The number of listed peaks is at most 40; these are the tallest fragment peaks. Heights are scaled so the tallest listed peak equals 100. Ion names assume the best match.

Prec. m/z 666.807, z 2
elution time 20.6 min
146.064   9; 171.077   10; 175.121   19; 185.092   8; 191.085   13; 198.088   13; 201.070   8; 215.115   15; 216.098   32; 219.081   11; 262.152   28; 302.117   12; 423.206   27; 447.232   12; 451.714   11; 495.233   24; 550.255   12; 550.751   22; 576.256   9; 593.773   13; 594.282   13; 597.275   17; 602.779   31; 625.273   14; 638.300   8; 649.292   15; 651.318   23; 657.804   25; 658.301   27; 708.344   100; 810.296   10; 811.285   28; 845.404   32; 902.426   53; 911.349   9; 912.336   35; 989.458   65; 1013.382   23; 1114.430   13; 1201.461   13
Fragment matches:
- y1, 175.121
- b3-H2O, 198.088
- b3, 216.098
- y8++, 423.206
- y4, 447.232
- y9++, 451.714
- y10++, 495.233
- y11-H2O++, 550.255
- y11-NH3++, 550.751
- y12-H2O++, 593.773
- a7, 597.275
- y12++, 602.779
- b7, 625.273
- y13++, 638.300
- y6, 651.318
- precursor-H2O++, 657.804
- precursor-NH3++, 658.301
- y7, 708.344
- y8, 845.404
- y9, 902.426
- y10, 989.458
Hits: {"GASQSGHGGFGNTR": "99%"}
Chemical formula: C53H81N21O20
Monoisotopic mass: 1331.5967 Da
Explained intensity: 67%
Protein: Calponin-homology (CH) domain-containing protein (101738621, A0A8R2AJ40)
Location: 154-167
Measured neutral mass: 1331.599 Da
Order not fixed by the main ion series: G9-F10, G11-T13

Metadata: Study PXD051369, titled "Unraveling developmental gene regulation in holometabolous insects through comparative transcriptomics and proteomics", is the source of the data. Taxon: Bombyx mori. The sample: material: whole animal; time: pupa, day 3 post-pupation; stage: pupa. The peptides come from proteins digested with trypsin. Fragmentation by HCD; spectra measured on Orbitrap Exploris 480.